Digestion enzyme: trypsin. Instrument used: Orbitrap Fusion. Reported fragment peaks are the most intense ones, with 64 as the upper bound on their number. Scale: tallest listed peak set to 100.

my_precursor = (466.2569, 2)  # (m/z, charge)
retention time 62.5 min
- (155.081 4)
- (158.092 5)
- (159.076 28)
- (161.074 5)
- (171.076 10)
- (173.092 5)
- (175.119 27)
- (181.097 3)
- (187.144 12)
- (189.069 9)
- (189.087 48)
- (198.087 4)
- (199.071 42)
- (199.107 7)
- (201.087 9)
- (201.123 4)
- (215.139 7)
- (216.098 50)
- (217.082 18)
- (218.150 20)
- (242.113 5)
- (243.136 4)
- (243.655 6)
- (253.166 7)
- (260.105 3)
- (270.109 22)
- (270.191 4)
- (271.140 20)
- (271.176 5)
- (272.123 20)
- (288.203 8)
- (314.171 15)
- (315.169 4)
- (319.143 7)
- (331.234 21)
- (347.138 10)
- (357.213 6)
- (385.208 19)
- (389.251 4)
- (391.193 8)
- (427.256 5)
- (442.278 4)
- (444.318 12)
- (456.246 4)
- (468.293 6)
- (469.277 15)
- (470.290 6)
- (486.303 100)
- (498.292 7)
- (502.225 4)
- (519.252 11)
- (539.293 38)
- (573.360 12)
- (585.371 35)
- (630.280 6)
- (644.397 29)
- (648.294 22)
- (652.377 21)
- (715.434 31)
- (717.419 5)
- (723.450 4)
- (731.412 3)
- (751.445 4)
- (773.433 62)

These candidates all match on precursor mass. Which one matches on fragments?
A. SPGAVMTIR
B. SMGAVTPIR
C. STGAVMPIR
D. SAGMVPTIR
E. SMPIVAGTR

Answer D: SAGMVPTIR. How many b and y ions match? 4 for A, 7 for B, 3 for C, 10 for D and 2 for E.

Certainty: very strong
Assigned peaks: 175.119 -> y1 +R, 288.203 -> y2 +I, 389.251 -> y3 +T, 486.303 -> y4 +P, 243.655 -> y4^2, 585.371 -> y5 +V, 773.433 -> y7 +GM, 159.076 -> b2 +SA, 216.098 -> b3 +G, 347.138 -> b4 +M, 158.092 -> y1-NH3, 270.191 -> y2-H2O, 271.176 -> y2-NH3, 468.293 -> y4-H2O, 469.277 -> y4-NH3, 198.087 -> b3-H2O, 319.143 -> a4, 260.105 -> int AGM